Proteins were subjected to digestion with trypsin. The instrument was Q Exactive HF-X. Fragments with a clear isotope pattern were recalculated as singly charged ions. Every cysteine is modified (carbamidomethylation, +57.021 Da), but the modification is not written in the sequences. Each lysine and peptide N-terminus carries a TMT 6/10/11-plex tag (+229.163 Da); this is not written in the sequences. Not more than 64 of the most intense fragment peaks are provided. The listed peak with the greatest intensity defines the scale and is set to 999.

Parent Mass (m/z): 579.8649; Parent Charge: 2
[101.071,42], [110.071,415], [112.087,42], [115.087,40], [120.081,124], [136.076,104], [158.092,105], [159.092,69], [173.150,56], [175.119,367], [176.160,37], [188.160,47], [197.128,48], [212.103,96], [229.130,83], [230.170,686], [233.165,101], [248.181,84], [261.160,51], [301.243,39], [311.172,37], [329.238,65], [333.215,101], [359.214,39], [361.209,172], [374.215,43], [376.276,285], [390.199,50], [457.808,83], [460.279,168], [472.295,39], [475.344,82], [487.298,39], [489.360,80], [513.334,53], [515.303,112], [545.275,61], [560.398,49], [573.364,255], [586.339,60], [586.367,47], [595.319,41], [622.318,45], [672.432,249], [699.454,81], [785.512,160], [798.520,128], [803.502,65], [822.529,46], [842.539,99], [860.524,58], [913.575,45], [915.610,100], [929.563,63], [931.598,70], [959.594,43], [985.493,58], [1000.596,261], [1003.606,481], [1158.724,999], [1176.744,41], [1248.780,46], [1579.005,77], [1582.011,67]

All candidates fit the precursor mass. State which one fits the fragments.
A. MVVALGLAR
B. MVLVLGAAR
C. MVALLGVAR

B

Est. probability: 0.99
Fragment ions:
R-NH3 immonium: 112.09
y1-NH3: 158.09
y1: 175.12
y2-NH3: 229.13
tag ion: 230.17
a1: 333.22
b1: 361.21
y4: 374.22
b2: 460.28
y5: 487.30
b3: 573.36
y6: 586.37
b4: 672.43
y7: 699.45
b5: 785.51
y8: 798.52
b6: 842.54
b7: 913.58
p: 1158.72